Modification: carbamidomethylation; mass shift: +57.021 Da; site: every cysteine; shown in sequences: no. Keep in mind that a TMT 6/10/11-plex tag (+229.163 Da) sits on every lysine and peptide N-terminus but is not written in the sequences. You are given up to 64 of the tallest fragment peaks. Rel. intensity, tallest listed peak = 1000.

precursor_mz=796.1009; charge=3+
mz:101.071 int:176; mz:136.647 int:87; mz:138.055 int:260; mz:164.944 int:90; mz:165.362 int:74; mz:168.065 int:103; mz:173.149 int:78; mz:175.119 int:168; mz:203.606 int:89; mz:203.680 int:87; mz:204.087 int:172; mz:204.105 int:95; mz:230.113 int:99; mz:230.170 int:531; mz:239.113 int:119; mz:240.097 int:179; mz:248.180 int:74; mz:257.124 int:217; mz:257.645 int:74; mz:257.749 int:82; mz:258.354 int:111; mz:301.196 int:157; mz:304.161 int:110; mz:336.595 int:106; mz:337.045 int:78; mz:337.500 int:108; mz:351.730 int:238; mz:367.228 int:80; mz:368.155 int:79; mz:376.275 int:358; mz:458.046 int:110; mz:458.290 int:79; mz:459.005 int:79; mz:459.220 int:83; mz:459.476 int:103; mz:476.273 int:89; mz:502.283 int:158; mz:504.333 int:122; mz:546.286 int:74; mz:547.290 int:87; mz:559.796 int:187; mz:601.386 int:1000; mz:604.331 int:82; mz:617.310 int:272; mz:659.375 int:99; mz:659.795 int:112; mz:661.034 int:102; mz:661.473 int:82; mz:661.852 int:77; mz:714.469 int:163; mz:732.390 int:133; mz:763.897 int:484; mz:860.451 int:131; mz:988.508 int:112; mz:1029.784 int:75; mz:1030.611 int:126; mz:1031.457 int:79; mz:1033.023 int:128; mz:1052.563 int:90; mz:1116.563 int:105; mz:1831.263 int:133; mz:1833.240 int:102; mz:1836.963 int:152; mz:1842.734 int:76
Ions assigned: y1 +K 376.275, y2 +Q 504.333, y3 +P 601.386, y3(2+) 301.196, y4 +L 714.469, b2 +VM[Oxidation] 476.273, b3 +Q 604.331, b4 +Q 732.390, b5 +Q 860.451, b6 +Q 988.508, b7 +Q 1116.563, b7-64 1052.563, imm Q 101.071, intact tag 230.170
Likeliest peptide: VM[Oxidation]QQQQQATQQQLPQK
Confidence in the match: confident
Mods: oxidation on M2
Backbone bonds with an ion: 10 of 15
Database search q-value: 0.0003

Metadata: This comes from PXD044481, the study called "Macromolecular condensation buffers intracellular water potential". Organism of origin: Mus musculus. Sample conditions: material: primary lung fibroblasts; tmt channels: control, hypoosmotic, hyperosmotic, low temperature, high temperature (duplicates) mixed in one run. The proteins underwent trypsin digestion. The measurements used Q Exactive as the mass spectrometer and HCD for fragmentation.